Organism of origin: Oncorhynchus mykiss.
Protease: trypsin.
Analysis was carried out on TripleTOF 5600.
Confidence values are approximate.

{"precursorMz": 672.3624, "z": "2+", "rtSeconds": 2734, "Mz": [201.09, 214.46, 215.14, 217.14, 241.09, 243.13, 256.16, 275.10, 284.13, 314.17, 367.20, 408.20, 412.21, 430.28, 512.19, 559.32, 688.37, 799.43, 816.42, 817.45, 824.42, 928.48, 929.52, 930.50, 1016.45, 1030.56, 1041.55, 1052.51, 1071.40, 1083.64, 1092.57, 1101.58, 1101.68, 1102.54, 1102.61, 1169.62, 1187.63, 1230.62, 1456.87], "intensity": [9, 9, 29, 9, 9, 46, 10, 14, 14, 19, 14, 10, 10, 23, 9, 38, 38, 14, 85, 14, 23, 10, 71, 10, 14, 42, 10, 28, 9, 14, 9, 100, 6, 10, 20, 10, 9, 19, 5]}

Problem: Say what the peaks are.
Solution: y4 (430.28) | y5 (559.32) | y6 (688.37) | y7 (816.42) | y8 (929.52) | y9 (1030.56) | y10 (1101.58) | y11 (1230.62) | b2 (243.13) | b3 (314.17) | b11 (1169.62) | int AAI (256.16)

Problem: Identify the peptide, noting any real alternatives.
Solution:
1. LEATLQEEAAIR | 99%

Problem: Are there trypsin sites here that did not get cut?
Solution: No missed sites.

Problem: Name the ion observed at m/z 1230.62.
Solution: m/z 1230.62 = y11; the last 11 residues (EATLQEEAAIR), charge 1+.

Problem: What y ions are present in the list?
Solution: y4, y5, y6, y7, y8, y9, y10 and y11.